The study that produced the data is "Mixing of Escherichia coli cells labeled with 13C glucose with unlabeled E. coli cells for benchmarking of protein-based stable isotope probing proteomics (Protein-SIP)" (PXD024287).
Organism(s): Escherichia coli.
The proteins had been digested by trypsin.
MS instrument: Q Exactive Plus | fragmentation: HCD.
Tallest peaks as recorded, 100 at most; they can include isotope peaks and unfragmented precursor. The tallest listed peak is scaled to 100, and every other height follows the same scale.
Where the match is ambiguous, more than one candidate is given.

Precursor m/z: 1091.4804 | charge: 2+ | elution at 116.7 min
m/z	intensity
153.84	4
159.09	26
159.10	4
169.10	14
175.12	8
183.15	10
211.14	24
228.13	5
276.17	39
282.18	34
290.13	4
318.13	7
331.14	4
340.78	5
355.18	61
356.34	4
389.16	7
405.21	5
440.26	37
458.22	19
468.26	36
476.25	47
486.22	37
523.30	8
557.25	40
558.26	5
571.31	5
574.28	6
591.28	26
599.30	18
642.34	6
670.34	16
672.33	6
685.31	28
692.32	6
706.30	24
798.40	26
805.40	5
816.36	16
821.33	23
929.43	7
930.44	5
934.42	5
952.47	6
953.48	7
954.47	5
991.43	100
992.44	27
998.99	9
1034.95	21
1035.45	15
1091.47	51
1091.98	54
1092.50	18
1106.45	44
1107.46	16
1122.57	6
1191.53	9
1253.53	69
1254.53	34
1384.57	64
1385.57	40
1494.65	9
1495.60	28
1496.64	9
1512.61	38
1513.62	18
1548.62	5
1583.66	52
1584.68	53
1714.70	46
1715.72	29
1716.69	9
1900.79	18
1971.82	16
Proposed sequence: IPAWMAQMFDGLDDDAETR
Match confidence: near certain
Modified residues: none
Bonds covered: 18 of 18
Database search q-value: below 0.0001
Protein match: 5,10-methylenetetrahydrofolate reductase (metF, P0AEZ1)
Position in protein: 231-249
Taxon: Escherichia coli
Order not shown by the fragments: none
Marked peaks:
159.09	Imm-W
169.10	PA internal
175.12	y1
183.15	a2
211.14	b2
276.17	y2
282.18	b3
290.13	WM-CO internal
318.13	WM internal
331.14	MAQ internal
355.18	PAW internal
389.16	AWM internal
405.21	y3
440.26	a4
468.26	b4
476.25	y4
486.22	PAWM internal
557.25	PAWMA internal
558.26	PAWMA internal M+1
571.31	a5
591.28	y5
599.30	b5
670.34	b6
685.31	PAWMAQ internal
706.30	y6
798.40	b7
821.33	y7
929.43	b8
930.44	b8 M+1
934.42	y8
991.43	y9
992.44	y9 M+1
1034.95	y18 2+
1035.45	y18 2+ M+1
1106.45	y10
1107.46	y10 M+1
1191.53	b10
1253.53	y11
1254.53	y11 M+1
1384.57	y12
1385.57	y12 M+1
1495.60	y13-NH3
1512.61	y13
1513.62	y13 M+1
1583.66	y14
1714.70	y15
1715.72	y15 M+1
1900.79	y16
1971.82	y17